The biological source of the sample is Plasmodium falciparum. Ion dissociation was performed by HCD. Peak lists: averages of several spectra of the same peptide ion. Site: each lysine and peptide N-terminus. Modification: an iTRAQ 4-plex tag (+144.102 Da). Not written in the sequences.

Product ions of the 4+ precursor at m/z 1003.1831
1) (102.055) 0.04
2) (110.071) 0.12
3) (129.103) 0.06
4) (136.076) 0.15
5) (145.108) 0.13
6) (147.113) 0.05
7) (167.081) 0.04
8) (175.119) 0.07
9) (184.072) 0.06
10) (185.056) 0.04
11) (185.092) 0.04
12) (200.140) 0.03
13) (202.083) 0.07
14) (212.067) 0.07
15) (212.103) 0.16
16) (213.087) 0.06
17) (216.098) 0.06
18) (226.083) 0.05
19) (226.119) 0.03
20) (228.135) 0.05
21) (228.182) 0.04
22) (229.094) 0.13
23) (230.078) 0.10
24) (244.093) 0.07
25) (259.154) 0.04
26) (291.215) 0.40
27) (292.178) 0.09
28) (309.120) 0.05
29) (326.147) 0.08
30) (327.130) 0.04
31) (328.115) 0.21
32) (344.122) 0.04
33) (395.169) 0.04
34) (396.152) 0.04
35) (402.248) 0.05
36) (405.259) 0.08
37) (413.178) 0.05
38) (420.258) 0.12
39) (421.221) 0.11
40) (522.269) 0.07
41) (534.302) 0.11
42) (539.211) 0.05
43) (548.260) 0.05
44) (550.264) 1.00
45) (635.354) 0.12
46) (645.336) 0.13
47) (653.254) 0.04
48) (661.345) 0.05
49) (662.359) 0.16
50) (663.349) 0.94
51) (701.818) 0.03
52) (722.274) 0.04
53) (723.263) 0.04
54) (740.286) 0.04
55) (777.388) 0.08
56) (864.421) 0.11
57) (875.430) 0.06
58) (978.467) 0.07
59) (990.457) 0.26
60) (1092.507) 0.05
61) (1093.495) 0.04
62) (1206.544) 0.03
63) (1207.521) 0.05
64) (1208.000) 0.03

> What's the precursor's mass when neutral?
Taking the proton mass 1.00728 off the m/z and then multiplying by 4 gives 4008.703 Da.

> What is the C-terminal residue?
K (lysine).

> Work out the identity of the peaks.
imm. E = 102.055, imm. H = 110.071, tag ion = 145.108, internal NS-H2O = 184.072, internal PD-CO = 185.092, internal NS = 202.083, internal PN = 212.103, internal PD = 213.087, internal NT = 216.098, internal EN-H2O = 226.083, internal NN = 229.094, internal DN = 230.078, internal EN = 244.093, y1 = 291.215, b1 = 292.178, internal PNN = 326.147, internal DPN = 327.130, internal PDD = 328.115, y2-H2O = 402.248, internal PNNS = 413.178, y2 = 420.258, b2 = 421.221, a3 = 522.269, y3 = 534.302, internal PDDPN = 539.211, b3 = 550.264, a4 = 635.354, b4-H2O = 645.336, internal PDDPNN = 653.254, y4 = 662.359, b4 = 663.349, y5 = 777.388, y6 = 864.421, b6 = 875.430, y7 = 978.467, b7 = 990.457, y8 = 1092.507, y8 M+1 = 1093.495, y9 = 1206.544

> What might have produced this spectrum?
FEEIPDDPNNSLDNTENSEHM(ox)NTNNNSDQNEK (confidence 99%)

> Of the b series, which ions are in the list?
b1, b2, b3, b4, b6 and b7.

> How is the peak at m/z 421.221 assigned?
m/z 421.221 is assigned as b2, that is, the first 2 residues (FE), charge 1+.